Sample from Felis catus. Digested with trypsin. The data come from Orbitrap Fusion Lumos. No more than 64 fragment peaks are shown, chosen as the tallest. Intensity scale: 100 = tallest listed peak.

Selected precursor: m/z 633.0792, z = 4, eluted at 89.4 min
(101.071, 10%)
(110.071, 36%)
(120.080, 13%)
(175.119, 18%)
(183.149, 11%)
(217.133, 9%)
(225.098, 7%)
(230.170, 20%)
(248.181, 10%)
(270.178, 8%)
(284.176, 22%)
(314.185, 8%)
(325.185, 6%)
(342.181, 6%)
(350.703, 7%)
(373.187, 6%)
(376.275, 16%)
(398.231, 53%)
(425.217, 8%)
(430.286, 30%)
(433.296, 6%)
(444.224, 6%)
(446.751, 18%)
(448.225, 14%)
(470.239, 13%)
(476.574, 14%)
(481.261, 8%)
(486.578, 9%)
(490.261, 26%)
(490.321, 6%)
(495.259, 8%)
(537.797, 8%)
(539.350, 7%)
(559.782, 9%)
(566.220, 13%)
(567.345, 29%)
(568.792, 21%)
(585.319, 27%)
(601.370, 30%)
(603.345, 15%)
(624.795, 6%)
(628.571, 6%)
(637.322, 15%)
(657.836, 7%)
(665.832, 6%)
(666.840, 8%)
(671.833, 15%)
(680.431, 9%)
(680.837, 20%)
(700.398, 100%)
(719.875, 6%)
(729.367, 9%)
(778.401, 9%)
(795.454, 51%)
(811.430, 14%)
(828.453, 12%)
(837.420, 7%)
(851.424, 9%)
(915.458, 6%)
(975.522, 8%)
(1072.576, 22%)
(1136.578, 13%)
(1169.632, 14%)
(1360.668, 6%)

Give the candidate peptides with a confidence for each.
[+229.1629]-SLHLDPEDHSPPFQPISVER (confident)

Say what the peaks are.
immonium Q 101.071, immonium H 110.071, immonium F 120.080, y1 175.119, int. HS 225.098, intact tag 230.170, b3²⁺ 284.176, int. PPF 342.181, y6²⁺ 350.703, int. PFQ 373.187, b5²⁺ 398.231, b9³⁺ 425.217, b2 430.286, int. PPFQ 470.239, b11³⁺ 486.578, y4 490.261, a3 539.350, b8-H2O²⁺ 559.782, int. PEDHS 566.220, b3 567.345, b8²⁺ 568.792, y10²⁺ 585.319, y5 603.345, p-H2O⁴⁺ 628.571, b9²⁺ 637.322, b10-H2O²⁺ 671.833, b4 680.431, b10²⁺ 680.837, y6 700.398, b11²⁺ 729.367, b5 795.454, y7-NH3 811.430, y7 828.453, b13²⁺ 851.424, b14²⁺ 915.458, y8 975.522, y9 1072.576, b8 1136.578, y10 1169.632, b10 1360.668

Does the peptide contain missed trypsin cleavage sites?
None.

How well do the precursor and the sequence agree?
From the calculated m/z, 633.0788, an error of +0.6 ppm follows.

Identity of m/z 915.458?
That peak, m/z 915.458, is b14²⁺: the first 14 residues (SLHLDPEDHSPPFQ), charge 2+.